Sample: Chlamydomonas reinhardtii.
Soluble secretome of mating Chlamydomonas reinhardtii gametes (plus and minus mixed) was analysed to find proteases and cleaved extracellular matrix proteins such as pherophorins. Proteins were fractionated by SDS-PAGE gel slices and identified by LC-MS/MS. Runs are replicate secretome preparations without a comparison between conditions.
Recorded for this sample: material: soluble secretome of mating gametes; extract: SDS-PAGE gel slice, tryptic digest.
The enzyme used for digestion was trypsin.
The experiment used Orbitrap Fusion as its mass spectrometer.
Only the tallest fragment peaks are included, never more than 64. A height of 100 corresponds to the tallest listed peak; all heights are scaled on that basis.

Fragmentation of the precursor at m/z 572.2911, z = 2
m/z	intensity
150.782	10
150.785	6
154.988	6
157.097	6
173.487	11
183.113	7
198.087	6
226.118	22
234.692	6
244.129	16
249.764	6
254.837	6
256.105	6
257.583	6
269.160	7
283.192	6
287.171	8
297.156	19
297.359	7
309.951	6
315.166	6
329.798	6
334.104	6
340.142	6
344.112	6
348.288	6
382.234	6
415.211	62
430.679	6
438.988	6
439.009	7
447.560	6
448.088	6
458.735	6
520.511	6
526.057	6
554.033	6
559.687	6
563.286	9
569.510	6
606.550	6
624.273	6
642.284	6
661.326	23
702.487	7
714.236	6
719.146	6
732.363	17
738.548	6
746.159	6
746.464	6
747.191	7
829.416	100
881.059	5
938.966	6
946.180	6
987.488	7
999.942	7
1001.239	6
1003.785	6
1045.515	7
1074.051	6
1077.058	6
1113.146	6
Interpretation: VGSAPAETQAGR
Chance of being right: 90%
PTMs: none
Formula: C46H78N16O18
Calculated mass: 1142.5680 Da
Error: -0.3 ppm
Protein: Uncharacterized protein (CHLRE_03g157950v5, A0A2K3DW61)
Location: 500-511
Taxon: Chlamydomonas reinhardtii
Precursor neutral mass: 1142.568 Da
Marked peaks: 157.097 b2; 226.118 b3-H2O; 244.129 b3; 287.171 a4; 297.156 b4-H2O; 315.166 b4; 415.211 y8 2+; 563.286 prec-H2O 2+; 661.326 y6; 732.363 y7; 829.416 y8; 987.488 y10